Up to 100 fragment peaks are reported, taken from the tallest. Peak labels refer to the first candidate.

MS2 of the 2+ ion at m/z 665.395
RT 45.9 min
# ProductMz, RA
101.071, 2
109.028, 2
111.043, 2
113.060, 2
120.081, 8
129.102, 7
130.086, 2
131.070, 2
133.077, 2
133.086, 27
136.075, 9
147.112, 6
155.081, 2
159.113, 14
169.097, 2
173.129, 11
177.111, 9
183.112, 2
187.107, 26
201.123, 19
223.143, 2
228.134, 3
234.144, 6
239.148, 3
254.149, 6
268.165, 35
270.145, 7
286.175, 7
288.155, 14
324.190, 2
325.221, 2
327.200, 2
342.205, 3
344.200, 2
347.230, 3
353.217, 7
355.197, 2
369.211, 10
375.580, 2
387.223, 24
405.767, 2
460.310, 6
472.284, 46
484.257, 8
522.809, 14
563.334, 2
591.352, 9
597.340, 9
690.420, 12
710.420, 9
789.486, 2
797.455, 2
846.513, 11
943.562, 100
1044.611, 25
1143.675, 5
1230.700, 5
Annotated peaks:
y1+: 147.112
y2+: 234.144
y3+: 347.230
y4+: 460.310
y5+: 591.352
y6+: 690.420
y7+: 789.486
y8+: 846.513
y9+: 943.562
y9++: 472.284
y10+: 1044.611
y10++: 522.809
y11+: 1143.675
y12+: 1230.700
b2+: 187.107
b3+: 286.175
b4+: 387.223
y1-H2O+: 129.102
y1-NH3+: 130.086
y11-H2O++: 563.334
b2-H2O+: 169.097
b3-H2O+: 268.165
b4-H2O+: 369.211
a2+: 159.113
internal PG: 155.081
internal VT-CO: 173.129
internal VT-H2O: 183.112
internal VT: 201.123
internal PGV: 254.149
internal SVT-H2O: 270.145
internal SVT: 288.155
internal VML: 344.200
internal PGVV: 353.217
internal VTPG: 355.197
internal PGVVM: 484.257
internal PGVVML: 597.340
ID: VSVTPGVVMLLSK - 99%
Mods: none
Chemical formula: C60H108N14O17S
Calculated monoisotopic mass: 1328.7738 Da
Intensity explained: 83%
From protein: Vacuolar protein sorting-associated protein 13A (NEZAVI_LOCUS14452, A0A9P0MTF8)
Location: 1647-1659
Taxon: Nezara viridula

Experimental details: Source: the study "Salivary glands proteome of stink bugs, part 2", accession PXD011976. In terms of species, the sample is from Nezara viridula. Sample conditions: material: salivary glands; sex and stage: mature female; extract: soluble protein extract, trypsin digest. The peptides result from digestion with trypsin. MS used: Q Exactive Plus.